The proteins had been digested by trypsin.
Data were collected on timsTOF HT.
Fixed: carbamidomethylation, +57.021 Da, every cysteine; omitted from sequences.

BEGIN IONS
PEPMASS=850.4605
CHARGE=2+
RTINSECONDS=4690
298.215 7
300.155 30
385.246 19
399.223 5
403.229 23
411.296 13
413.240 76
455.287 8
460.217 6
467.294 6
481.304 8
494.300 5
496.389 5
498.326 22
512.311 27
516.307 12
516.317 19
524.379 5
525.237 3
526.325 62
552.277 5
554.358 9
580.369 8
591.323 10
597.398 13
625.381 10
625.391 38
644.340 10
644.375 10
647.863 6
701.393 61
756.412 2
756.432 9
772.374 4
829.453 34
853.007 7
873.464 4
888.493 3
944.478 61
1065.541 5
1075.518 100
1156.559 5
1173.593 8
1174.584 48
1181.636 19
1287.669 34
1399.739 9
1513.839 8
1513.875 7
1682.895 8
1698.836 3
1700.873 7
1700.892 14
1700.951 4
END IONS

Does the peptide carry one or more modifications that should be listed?
No modifications to list.

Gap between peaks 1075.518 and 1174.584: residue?
Peak-to-peak difference 99.066; matches valine (V), residue mass 99.068.

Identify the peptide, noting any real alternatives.
ADLILVMDQGQIVER, almost certain

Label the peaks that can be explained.
1075.518 (y9); 413.240 (b4); 526.325 (b5); 944.478 (y8); 701.393 (y6); 1174.584 (y10); 625.391 (b6); 1287.669 (y11); 829.453 (y7); 300.155 (b3); 403.229 (y3); 498.326 (a5); 516.317 (y4); 385.246 (a4); 597.398 (a6); 644.340 (y11(2+)); 644.375 (y5); 756.432 (b7); 1513.839 (y13); 455.287 (internal DLIL)

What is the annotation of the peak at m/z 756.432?
m/z 756.432 is due to b7, that is, the first 7 residues (ADLILVM), charge 1+.

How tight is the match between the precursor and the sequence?
That is an error of +5.3 ppm, since the calculated m/z is 850.4560.